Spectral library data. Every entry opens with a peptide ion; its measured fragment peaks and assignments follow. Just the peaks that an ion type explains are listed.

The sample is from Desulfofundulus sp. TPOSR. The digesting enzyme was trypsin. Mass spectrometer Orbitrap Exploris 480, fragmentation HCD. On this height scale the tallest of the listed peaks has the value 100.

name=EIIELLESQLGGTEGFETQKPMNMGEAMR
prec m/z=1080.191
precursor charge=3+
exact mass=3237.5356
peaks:
1036.452; 100 "y9" | 1035.978; 47 "y19^2" | 1265.071; 43 "y23^2 isotope" | 243.135; 40 "b2" | 485.264; 32 "b4" | 598.350; 26 "b5" | 1200.052; 26 "y22^2" | 356.221; 24 "b3" |
1264.567; 23 "y23^2" | 467.253; 22 "b4-18" | 1092.503; 20 "y20^2" | 215.140; 18 "a2" | 1007.452; 17 "y18^2" | 1321.115; 16 "y24^2" | 563.264; 12 "y5" | 1164.546; 10 "y10" |
1377.683; 10 "y25^2" | 1442.164; 9 "y26^2" | 1156.541; 9 "y21^2" | 1256.068; 9 "y23-17^2" | 1148.026; 9 "y21-17^2" | 338.209; 9 "b3-18" | 175.120; 7 "y1" | 711.439; 7 "b6" |
580.340; 7 "b5-18" | 1393.659; 6 "y12" | 225.123; 6 "b2-18"
//
P(correct): 0.99

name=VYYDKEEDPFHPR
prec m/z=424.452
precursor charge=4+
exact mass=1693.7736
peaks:
136.076; 100 "Y immonium" | 653.354; 36 "y5" | 327.181; 32 "y5^2" | 272.173; 30 "y2" | 409.232; 27 "y3" | 235.145; 24 "a2" | 556.301; 18 "y4" | 110.072; 17 "H immonium" |
299.140; 14 "int YY-28" | 478.224; 13 "y11^3" | 577.787; 12 "y9^2" | 635.298; 12 "y10^2" | 120.081; 11 "F immonium" | 175.120; 10 "y1" | 244.130; 9 "int DK" | 532.579; 8 "y12^3" |
1026.463; 8 "y8" | 716.826; 7 "y11^2" | 502.214; 7 "int DKEE" | 897.426; 6 "y7" | 205.120; 5 "y3^2" | 504.734; 5 "y8-18^2" | 768.383; 5 "y6" | 245.130; 4 "b2-18" |
513.738; 4 "y8^2" | 327.135; 3 "int YY"
//
P(correct): 0.99

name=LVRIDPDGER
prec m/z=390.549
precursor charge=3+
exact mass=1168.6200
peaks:
528.777; 100 "y9^2" | 361.186; 91 "y3" | 597.378; 77 "b5" | 484.291; 69 "int VRID" | 573.264; 64 "y5" | 476.213; 48 "y4" | 175.119; 43 "y1" | 287.135; 37 "y5^2" |
385.222; 36 "int RID" | 479.243; 33 "y8^2" | 519.773; 28 "y9-18^2" | 185.166; 23 "a2" | 299.192; 16 "b5^2" | 369.264; 13 "b3" | 801.385; 10 "y7" | 470.237; 10 "y8-18^2" |
158.094; 10 "y1-17" | 555.254; 10 "y5-18" | 112.088; 8 "R-17 immonium"
//
P(correct): 0.99